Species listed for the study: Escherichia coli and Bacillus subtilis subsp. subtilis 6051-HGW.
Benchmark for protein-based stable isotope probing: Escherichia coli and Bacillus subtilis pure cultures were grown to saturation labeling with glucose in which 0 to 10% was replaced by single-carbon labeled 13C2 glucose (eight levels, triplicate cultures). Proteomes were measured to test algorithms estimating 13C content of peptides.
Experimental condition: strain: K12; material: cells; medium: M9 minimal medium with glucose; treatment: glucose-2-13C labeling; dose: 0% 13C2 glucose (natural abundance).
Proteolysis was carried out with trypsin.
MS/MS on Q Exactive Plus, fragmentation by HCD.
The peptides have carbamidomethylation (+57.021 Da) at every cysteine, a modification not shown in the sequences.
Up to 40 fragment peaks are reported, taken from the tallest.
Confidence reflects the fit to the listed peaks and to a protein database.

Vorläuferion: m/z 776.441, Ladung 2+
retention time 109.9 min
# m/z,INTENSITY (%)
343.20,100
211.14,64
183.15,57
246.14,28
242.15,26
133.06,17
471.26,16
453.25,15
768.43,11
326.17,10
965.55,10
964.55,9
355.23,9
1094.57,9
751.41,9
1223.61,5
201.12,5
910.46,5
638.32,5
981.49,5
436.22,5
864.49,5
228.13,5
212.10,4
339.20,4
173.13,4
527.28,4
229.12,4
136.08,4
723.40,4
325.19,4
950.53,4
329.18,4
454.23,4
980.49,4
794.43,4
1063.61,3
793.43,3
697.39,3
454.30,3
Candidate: LQLVENALTVQPLN, probability 99%
Elemental formula: C69H118N18O22
Bonds covered: 9 of 13
From protein: Septum site-determining protein MinC (minC, Q8XDN0)
Residues: 218-231
Stretches of unproven order: L1-Q2, E5-N6, L8-V10
Annotation:
133.06 → y1+
173.13 → internal-TV-CO
183.15 → internal-PL-CO
201.12 → internal-TV
211.14 → internal-PL
228.13 → y2-H2O+
229.12 → y2-NH3+
242.15 → b2+
246.14 → y2+
325.19 → y3-H2O+
326.17 → y3-NH3+
329.18 → internal-TVQ
339.20 → internal-QPL
343.20 → y3+
355.23 → b3+
453.25 → y4-H2O+
454.23 → y4-NH3+
454.30 → b4+
471.26 → y4+
697.39 → b6+
751.41 → b7-NH3+
768.43 → b7+
864.49 → b8-NH3+
964.55 → b9-H2O+
965.55 → b9-H2O+ 13C
1063.61 → b10-H2O+